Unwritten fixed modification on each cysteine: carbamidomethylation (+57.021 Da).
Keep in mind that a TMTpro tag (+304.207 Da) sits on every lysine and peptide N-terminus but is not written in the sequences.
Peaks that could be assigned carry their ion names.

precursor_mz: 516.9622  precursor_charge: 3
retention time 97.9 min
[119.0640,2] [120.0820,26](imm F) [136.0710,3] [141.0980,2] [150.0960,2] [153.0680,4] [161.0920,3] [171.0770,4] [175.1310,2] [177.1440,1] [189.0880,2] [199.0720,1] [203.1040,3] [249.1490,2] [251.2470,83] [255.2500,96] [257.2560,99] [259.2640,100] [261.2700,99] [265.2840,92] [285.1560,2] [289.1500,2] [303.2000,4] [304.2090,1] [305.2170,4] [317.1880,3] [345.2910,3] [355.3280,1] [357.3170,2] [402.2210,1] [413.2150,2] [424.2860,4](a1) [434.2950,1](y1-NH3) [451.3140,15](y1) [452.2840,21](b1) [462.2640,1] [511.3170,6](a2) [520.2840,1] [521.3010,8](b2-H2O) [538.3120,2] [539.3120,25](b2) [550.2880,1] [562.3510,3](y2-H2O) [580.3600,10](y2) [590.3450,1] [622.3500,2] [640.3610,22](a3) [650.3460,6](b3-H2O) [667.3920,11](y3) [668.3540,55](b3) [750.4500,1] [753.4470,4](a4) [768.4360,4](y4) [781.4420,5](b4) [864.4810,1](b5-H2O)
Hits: {"FSELTSEK": "99%"}
Modifications: only the fixed ones | Theoretical neutral mass: 1547.8692 Da | Cleavages seen: 7 of 7 | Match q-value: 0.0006 | From protein: T-complex protein 1 subunit epsilon (Cct5, G3H7K5) | Residues: 345-352 | Taxon: Cricetulus griseus | Residues whose order the peaks leave open: none

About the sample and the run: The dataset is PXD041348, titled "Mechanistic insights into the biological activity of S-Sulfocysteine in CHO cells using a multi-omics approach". Organism of origin: Cricetulus griseus. Conditions of this sample: run type: fraction series; strain: CHO-K1 GS; material: cells; extract: tryptic peptides, high pH reversed-phase fraction; fraction: fraction 2. The proteins had been digested by trypsin. Data acquired on timsTOF Pro.